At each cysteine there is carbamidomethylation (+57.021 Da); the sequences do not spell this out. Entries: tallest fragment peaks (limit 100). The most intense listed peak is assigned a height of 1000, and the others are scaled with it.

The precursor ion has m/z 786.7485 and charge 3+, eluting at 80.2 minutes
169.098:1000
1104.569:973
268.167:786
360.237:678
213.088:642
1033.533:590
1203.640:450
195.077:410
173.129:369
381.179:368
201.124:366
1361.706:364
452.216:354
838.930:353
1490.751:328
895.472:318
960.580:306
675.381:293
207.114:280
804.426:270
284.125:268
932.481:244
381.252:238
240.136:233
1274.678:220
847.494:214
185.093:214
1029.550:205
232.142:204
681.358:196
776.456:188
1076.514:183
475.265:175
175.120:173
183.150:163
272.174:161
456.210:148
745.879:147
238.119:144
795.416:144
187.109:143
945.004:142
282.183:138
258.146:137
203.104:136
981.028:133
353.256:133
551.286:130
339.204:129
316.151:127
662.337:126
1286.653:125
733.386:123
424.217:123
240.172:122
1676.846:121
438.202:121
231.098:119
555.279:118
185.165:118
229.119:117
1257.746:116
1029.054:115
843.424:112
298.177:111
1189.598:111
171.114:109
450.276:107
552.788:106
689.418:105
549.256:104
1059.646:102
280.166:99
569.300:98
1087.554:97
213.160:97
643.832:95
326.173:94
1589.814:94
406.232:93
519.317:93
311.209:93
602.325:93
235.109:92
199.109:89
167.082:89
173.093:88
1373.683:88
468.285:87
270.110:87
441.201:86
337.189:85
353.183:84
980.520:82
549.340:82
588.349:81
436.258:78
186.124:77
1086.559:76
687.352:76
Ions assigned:
175.120 → y1 +R
232.142 → y2 +G
360.237 → y3 +K
475.265 → y4 +D
588.349 → y5 +I
675.381 → y6 +S
804.426 → y7 +E
932.481 → y8 +Q
1033.533 → y9 +T
1104.569 → y10 +A
552.788 → y10 2+
1203.640 → y11 +V
602.325 → y11 2+
1274.678 → y12 +A
1361.706 → y13 +S
681.358 → y13 2+
1490.751 → y14 +E
745.879 → y14 2+
1589.814 → y15 +V
795.416 → y15 2+
1676.846 → y16 +S
838.930 → y16 2+
895.472 → y17 2+ +L
945.004 → y18 2+ +V
980.520 → y19 2+ +A
1029.054 → y20 2+ +P
231.098 → b2 +ET
569.300 → b6
1086.559 → y10-H2O
213.088 → b2-H2O
284.125 → b3-H2O
381.179 → b4-H2O
452.216 → b5-H2O
551.286 → b6-H2O
203.104 → a2
169.098 → internal-AP
171.114 → internal-AV
173.093 → internal-TA
173.129 → internal-LS-CO
185.165 → internal-VL-CO
186.124 → internal-KG
187.109 → internal-SV
201.124 → internal-LS
213.160 → internal-VL
229.119 → internal-VE
240.136 → internal-APA
258.146 → internal-SAV
268.167 → internal-PAV
316.151 → internal-SVE
339.204 → internal-APAV
381.252 → internal-PAVL
468.285 → internal-PAVLS
981.028 → y19 2+ 13C
1029.550 → y20 2+ 13C
1087.554 → y10-H2O 13C
Hits:
- ETAPAVLSVESAVATQESIDKGR 0.99
Matched intensity: 70%; Bonds covered: 21 of 22; Precursor neutral mass: 2357.224 Da; Order not fixed by the main ion series: E1-T2

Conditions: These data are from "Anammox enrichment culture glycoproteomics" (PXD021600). Species in the dataset: Candidatus Kuenenia stuttgartensis and Candidatus Brocadia sapporoensis. Experimental condition: material: enrichment culture biomass. The proteins were cleaved with trypsin. Instrument = Q Exactive; fragmentation = HCD.